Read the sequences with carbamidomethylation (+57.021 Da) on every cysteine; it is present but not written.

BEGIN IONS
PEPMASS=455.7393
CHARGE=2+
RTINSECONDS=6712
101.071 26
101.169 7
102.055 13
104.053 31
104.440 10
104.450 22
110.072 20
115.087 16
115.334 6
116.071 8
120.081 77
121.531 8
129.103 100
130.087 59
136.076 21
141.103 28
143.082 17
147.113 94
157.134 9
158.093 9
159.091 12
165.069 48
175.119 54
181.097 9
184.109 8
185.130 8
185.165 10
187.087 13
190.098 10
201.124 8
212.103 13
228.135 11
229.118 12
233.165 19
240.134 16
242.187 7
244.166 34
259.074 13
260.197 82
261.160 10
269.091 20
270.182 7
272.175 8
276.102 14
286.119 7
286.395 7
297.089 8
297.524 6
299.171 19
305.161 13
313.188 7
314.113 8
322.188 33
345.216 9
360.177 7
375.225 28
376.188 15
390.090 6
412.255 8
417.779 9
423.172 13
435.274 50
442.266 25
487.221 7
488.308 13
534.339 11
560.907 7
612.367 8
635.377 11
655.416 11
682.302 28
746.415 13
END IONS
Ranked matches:
  M(+15.99)QFIDLK (0.99)
Modified residues: oxidation on M1 | Theoretical neutral mass: 909.4630 Da | Precursor error: +1.2 ppm | Explained intensity: 43% | Protein's organism: Bordetella bronchiseptica | Observed mass: 909.464 Da | Order taken from the database: M1-Q2
Fragment ions: 147.11 (y1 +K); 260.20 (y2 +L); 375.23 (y3 +D); 488.31 (y4 +I); 635.38 (y5 +F); 276.10 (b2 +M(+15.99)Q); 423.17 (b3 +F); 129.10 (y1-H2O); 130.09 (y1-NH3); 242.19 (y2-H2O); 746.42 (y6-NH3); 212.10 (b2-CH4SO); 259.07 (b2-NH3); 376.19 (int FID); 101.07 (imm(Q)); 104.05 (imm(M)); 120.08 (imm(F))

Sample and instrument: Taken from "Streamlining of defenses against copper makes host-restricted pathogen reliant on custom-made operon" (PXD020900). The sample comes from Bordetella bronchiseptica. For digestion, trypsin was used. The instrument in this experiment was Q Exactive.